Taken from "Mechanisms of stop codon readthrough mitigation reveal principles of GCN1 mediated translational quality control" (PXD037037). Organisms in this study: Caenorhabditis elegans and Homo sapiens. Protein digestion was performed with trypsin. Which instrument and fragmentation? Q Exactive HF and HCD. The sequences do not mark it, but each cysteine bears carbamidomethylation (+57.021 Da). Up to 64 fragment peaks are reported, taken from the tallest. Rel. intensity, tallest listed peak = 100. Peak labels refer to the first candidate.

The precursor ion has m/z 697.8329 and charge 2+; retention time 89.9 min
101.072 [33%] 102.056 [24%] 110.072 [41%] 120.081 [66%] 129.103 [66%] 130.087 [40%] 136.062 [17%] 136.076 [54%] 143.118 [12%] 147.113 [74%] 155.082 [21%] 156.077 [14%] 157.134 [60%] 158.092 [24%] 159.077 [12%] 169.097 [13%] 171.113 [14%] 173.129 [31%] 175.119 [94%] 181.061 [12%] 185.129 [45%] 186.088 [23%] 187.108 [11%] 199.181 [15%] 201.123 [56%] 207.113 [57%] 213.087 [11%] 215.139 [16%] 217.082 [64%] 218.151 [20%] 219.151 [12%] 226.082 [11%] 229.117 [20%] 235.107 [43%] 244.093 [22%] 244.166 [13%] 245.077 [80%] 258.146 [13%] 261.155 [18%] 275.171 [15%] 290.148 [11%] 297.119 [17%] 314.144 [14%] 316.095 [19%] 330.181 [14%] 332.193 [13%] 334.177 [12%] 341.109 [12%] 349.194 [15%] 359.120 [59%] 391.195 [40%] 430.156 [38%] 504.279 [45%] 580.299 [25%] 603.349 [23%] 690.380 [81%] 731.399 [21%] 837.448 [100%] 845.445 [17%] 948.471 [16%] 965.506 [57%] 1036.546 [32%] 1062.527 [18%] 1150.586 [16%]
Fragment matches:
- y7, 837.448
- y1, 175.119
- y6, 690.380
- b2, 245.077
- immonium F, 120.081
- a2, 217.082
- b3, 359.120
- int(FS-CO), 207.113
- y8, 965.506
- y4, 504.279
- int(FS), 235.107
- y3, 391.195
- b4, 430.156
- immonium Q, 101.072
- y9, 1036.546
- y1-NH3, 158.092
- immonium E, 102.056
- int(NA), 186.088
- y5, 603.349
- int(EN), 244.093
- int(IT), 215.139
- y8-NH3, 948.471
- y10, 1150.586
- int(NAQ), 314.144
- int(SV-H2O), 169.097
- b3-H2O, 341.109
- int(FSV), 334.177
- int(EN-H2O), 226.082
- int(SV), 187.108
- y2, 290.148
Best hit: DENAQFSVITDR (99%)
Mass error: +2.8 ppm | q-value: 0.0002 | Source protein: Alpha-mannosidase (aman-1, Q20829) | Position in protein: 753-764 | Organism: Caenorhabditis elegans | Measured neutral mass: 1393.651 Da | Residues whose order the peaks leave open: D1-E2